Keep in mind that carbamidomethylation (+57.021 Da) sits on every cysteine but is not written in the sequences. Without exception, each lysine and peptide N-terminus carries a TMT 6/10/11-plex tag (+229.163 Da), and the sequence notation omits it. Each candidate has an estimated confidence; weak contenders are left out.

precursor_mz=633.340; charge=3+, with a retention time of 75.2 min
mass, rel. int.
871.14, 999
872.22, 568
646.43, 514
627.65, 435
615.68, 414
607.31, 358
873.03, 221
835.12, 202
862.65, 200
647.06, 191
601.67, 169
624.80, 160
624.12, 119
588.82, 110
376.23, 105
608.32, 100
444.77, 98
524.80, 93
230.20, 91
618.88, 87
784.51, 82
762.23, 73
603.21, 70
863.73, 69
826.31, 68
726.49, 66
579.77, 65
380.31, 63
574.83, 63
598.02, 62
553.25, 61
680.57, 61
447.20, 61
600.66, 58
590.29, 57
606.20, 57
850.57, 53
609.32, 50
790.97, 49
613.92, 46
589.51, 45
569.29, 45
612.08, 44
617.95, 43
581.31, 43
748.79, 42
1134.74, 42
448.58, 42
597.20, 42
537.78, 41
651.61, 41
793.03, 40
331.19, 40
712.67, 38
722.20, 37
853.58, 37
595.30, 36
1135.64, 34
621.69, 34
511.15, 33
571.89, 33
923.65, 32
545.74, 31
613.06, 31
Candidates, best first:
1. TAKECGADCAK | 99%
Modified residues: only the fixed ones
Calculated monoisotopic mass: 1897.0006 Da
Cleavages seen: 8 of 10
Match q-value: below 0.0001
Source protein: N-acetylneuraminate-9-phosphate synthase (Nans, A0A8I6GKW3)
Protein positions: 42-52
Neutral mass: 1896.998 Da
Matched peaks: 331.19 -> b1, 376.23 -> y1, 444.77 -> b4^2, 447.20 -> y2, 524.80 -> b5^2, 588.82 -> b7^2, 590.29 -> y3-NH3, 607.31 -> y3, 608.32 -> y3 13C, 627.65 -> parent-H2O^3, 646.43 -> b8^2, 726.49 -> b9^2, 748.79 -> y9^2, 784.51 -> y10^2, 850.57 -> y6

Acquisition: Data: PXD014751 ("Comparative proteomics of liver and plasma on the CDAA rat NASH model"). Species: Rattus norvegicus. Sample conditions: strain: Han Wistar (RjHan:WI); time: 12 weeks on diet; diet: CDAA and CSAA animals mixed in one TMT plex. Enzyme: trypsin. MS instrument: Orbitrap Fusion Lumos | fragmentation: CID. Low-resolution MS/MS; allow 0.5 m/z on fragment masses.